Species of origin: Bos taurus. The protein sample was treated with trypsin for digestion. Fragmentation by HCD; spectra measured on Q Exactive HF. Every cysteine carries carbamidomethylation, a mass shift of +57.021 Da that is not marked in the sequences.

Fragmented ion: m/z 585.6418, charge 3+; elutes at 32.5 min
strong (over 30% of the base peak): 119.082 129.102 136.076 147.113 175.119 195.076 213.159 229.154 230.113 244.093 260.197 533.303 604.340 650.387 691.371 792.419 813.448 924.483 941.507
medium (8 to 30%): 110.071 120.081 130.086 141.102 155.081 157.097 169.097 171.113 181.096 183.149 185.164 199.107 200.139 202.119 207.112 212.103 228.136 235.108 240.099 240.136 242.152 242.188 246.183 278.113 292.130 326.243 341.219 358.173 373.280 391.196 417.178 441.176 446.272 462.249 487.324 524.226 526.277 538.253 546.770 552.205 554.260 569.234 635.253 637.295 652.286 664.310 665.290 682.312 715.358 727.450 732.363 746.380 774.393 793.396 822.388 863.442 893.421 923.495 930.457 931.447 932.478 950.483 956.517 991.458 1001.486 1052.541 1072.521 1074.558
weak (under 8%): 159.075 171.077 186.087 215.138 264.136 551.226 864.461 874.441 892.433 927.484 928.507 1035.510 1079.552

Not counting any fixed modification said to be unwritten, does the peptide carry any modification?
No modifications to list.

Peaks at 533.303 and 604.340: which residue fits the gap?
A gap of 71.037 fits alanine (A), residue mass 71.037.

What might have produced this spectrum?
1. LKPTMSFSATSASSLAR, 0.99

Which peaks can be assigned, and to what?
120.08 [Imm-F], 175.12 [y1], 242.19 [b2], 446.27 [y4], 533.30 [y5], 604.34 [y6], 691.37 [y7], 746.38 [b15-H2O(2+)], 792.42 [y8], 874.44 [b8-H2O], 932.48 [y10-H2O], 950.48 [y10], 1079.55 [y11-H2O]
Looks chimeric with: TQQYYNILK, charge 2, m/z 585.81; its peaks: 147.11 [y1], 230.11 [b2], 260.20 [y2], 358.17 [b3], 373.28 [y3], 487.32 [y4], 650.39 [y5], 813.45 [y6], 941.51 [y7]